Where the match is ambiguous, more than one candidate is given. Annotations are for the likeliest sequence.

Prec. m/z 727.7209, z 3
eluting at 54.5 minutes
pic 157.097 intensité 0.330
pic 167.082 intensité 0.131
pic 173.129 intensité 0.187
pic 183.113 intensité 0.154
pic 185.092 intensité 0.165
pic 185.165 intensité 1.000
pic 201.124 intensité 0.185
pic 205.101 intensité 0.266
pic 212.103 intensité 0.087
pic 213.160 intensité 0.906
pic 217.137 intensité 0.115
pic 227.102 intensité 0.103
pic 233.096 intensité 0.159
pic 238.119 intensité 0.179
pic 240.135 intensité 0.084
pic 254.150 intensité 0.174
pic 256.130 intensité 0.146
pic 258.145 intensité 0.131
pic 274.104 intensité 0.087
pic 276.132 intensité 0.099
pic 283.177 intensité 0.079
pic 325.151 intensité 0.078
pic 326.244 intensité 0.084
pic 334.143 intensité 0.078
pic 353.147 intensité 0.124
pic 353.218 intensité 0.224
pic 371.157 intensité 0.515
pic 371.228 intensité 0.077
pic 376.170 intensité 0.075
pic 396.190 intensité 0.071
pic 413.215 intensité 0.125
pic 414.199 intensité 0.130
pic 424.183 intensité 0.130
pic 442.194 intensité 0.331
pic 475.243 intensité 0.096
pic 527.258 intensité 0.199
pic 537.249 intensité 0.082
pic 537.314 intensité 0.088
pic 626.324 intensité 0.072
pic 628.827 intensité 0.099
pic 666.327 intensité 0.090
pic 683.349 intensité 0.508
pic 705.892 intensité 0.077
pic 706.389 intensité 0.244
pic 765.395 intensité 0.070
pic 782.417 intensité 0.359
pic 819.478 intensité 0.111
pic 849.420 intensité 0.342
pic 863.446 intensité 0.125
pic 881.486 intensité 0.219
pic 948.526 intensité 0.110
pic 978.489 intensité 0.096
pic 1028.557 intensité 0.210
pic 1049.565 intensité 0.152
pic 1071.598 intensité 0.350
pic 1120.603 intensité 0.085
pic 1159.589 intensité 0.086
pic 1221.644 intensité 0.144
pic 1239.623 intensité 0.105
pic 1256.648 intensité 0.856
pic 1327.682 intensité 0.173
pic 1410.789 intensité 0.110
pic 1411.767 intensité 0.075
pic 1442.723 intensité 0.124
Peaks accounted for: 157.097 [int VG], 167.082 [int PS-H2O], 173.129 [int IS-CO], 183.113 [int IS-H2O], 185.092 [int PS], 185.165 [a2+], 201.124 [int IS], 213.160 [b2+], 238.119 [int SAP-H2O], 256.130 [int SAP], 258.145 [y2-H2O+], 274.104 [int SAD], 326.244 [b3+], 371.157 [int PSAD], 376.170 [int PMF], 396.190 [y3-NH3+], 413.215 [y3+], 442.194 [int PSADA], 527.258 [y4+], 626.324 [y5+], 628.827 [y11++], 666.327 [y6-NH3+], 683.349 [y6+], 765.395 [y7-NH3+], 782.417 [y7+], 849.420 [y16++], 881.486 [y8+], 1028.557 [y9+], 1159.589 [y10+], 1239.623 [y11-NH3+], 1256.648 [y11+], 1327.682 [y12+], 1442.723 [y13+]
Peptide call: VIISAPSADAPMFVVGVNHEK (very high, 99%)
Mods: none
Calculated mass: 2180.1300 Da
Precursor mass error: +5.0 ppm
Intensity explained: 68%
Bond coverage: 14 of 20
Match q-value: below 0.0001
Precursor neutral mass: 2180.141 Da

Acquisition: Proteins were cut into peptides with trypsin. Precursors were fragmented using HCD.